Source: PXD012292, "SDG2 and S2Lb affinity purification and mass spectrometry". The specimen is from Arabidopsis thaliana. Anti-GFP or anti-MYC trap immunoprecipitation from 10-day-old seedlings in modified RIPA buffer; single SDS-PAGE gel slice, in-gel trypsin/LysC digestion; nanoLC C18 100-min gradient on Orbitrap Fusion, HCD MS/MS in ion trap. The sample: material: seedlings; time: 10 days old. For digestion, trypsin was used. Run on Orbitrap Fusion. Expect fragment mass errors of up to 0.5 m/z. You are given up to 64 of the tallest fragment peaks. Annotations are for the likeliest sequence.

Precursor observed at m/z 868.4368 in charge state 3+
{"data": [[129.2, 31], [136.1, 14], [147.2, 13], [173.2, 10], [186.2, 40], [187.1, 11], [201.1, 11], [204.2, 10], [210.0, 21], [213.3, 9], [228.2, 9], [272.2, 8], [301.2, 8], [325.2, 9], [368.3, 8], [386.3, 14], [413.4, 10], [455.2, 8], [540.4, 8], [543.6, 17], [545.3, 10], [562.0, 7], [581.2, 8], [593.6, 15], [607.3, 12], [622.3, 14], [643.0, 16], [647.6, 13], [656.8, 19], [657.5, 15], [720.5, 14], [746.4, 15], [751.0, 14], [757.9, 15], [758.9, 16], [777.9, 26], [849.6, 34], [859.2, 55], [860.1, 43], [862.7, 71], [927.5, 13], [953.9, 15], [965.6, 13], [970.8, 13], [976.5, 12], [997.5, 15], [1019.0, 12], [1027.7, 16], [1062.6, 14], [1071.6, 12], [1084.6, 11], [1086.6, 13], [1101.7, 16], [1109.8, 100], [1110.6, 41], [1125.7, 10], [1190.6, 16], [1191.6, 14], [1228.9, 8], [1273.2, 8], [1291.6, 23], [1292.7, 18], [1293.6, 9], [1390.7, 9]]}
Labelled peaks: 147.2 -> y1, 622.3 -> y4, 849.6 -> y6, 1062.6 -> y8, 1190.6 -> y10, 1291.6 -> y11, 1390.7 -> y12, 1109.8 -> y19 2+, 201.1 -> b2, 386.3 -> b4, 607.3 -> b11 2+, 656.8 -> b12 2+, 1071.6 -> b20 2+, 129.2 -> y1-H2O, 368.3 -> b4-H2O, 173.2 -> a2, 862.7 -> prec-H2O 3+, 136.1 -> imm. Y, 1191.6 -> y10 isotope, 1292.7 -> y11 isotope
Candidate: AEGKPYDKPNIVTGANVQVC(+57.02)WEK, 0.90
Modified residues: carbamidomethylation on C20; Bond coverage: 10 of 22; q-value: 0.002; Source protein: Glutamate decarboxylase 2 (GAD2, Q42472); Residues: 146-168; Taxon: Arabidopsis thaliana; Neutral mass: 2602.289 Da; Order taken from the database: A1-E2, G3-K4, P5-I11, G14-A15, N16-V17, Q18-V19, W21-E22